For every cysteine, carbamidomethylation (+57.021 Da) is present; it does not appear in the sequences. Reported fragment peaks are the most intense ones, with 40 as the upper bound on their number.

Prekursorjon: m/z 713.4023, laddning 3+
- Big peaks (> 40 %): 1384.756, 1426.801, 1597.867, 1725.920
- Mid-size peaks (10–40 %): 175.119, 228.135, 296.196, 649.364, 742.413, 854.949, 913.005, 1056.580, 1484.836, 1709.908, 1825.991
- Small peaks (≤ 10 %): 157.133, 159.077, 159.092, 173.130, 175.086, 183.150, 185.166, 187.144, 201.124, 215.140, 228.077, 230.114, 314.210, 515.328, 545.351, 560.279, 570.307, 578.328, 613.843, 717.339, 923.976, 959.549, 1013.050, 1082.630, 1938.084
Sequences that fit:
1) ISLVQNVSAAVPADLDTLRR (very strong)
Mods: none | Theoretical neutral mass: 2137.1855 Da | Share of listed intensity explained: 72% | Source protein: Malonyl CoA-acyl carrier protein transacylase (fabD_1, A0A9P1VZF5) | Residues: 227-246 | Neutral mass: 2137.185 Da | Residues whose order the peaks leave open: P12-D16, T17-R19
What each peak is: 159.077 = SA internal; 173.130 = a2; 175.119 = y1; 187.144 = TL-CO internal; 201.124 = b2; 215.140 = TL internal; 228.135 = VQ internal; 230.114 = SAA internal; 296.196 = b3-H2O; 314.210 = b3; 545.351 = y4; 578.328 = y10++; 613.843 = y11++; 649.364 = y12++; 742.413 = y14++; 854.949 = y16-NH3++; 913.005 = y17++; 1013.050 = y19++; 1056.580 = y9; 1082.630 = b11; 1384.756 = y13; 1597.867 = y15; 1725.920 = y16; 1938.084 = y18

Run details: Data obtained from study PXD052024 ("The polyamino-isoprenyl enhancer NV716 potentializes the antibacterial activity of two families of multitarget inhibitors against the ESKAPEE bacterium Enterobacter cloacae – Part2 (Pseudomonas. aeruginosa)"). The material is from Pseudomonas aeruginosa BWHPSA046. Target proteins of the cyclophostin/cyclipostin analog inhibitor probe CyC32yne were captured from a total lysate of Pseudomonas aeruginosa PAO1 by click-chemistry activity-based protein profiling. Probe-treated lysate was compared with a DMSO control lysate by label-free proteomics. The sample: strain: PAO1; material: total cell lysate; extract: streptavidin enrichment of desthiobiotin-clicked proteins. The protease used was trypsin. Recorded on Q Exactive Plus. The software merged each recognised isotope cluster into one peak at charge 1.